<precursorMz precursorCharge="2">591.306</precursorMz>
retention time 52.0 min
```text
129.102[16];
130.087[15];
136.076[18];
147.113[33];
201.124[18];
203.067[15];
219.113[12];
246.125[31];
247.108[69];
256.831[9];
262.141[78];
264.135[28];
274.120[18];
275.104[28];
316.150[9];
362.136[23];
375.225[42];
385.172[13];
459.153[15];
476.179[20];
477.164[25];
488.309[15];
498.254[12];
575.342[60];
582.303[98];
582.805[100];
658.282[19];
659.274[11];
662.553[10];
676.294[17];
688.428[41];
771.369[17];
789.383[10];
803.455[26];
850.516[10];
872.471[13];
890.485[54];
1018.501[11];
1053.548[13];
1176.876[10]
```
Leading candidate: QYSDLSIIDK [0.99]
Intensity explained: 77%
Bonds covered: 9 of 9
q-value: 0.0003
Protein match: Structural maintenance of chromosomes protein 1, putative (PBANKA_0917500, A0A509APU6)
Organism: Plasmodium berghei
Labelled peaks:
129.102  y1-H2O
130.087  y1-NH3
136.076  immonium Y
147.113  y1
201.124  internal-LS
203.067  internal-SD
262.141  y2
264.135  a2
274.120  b2-H2O
275.104  b2-NH3
316.150  internal-SDL
362.136  b3-NH3
375.225  y3
476.179  b4-H2O
477.164  b4-NH3
488.309  y4
575.342  y5
582.303  p-H2O²⁺
582.805  p-H2O²⁺ 13C
676.294  b6-H2O
688.428  y6
789.383  b7-H2O
803.455  y7
872.471  y8-H2O
890.485  y8
1053.548  y9

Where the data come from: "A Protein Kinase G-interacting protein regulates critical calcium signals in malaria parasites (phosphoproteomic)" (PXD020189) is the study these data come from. Organism(s): Plasmodium berghei ANKA. Sample conditions: strain: ANKA. Digestion of the proteins employed trypsin. Note that the instrument was Orbitrap Fusion Lumos.